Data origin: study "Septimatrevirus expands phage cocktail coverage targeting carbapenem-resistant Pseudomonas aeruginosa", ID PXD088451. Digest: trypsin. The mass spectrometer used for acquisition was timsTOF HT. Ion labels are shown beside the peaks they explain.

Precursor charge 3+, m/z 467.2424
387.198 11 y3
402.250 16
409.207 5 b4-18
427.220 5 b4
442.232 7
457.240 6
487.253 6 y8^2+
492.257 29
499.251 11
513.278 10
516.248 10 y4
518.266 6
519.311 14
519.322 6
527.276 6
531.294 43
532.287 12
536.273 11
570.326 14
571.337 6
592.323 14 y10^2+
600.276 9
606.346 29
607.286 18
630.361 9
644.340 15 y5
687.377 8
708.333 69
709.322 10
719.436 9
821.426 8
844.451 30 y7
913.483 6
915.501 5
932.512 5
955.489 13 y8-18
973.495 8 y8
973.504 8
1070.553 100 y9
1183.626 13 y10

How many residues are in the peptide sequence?
12 amino acid residues.

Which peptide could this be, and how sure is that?
SELPESIKEPDR (prob. 99%)

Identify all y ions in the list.
y3, y4, y5, y7, y8, y9 and y10.

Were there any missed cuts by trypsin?
The count is 1, after K8.

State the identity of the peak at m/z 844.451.
The peak at m/z 844.451 is assigned to y7, which represents the last 7 residues (SIKEPDR), charge 1+.

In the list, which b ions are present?
b4.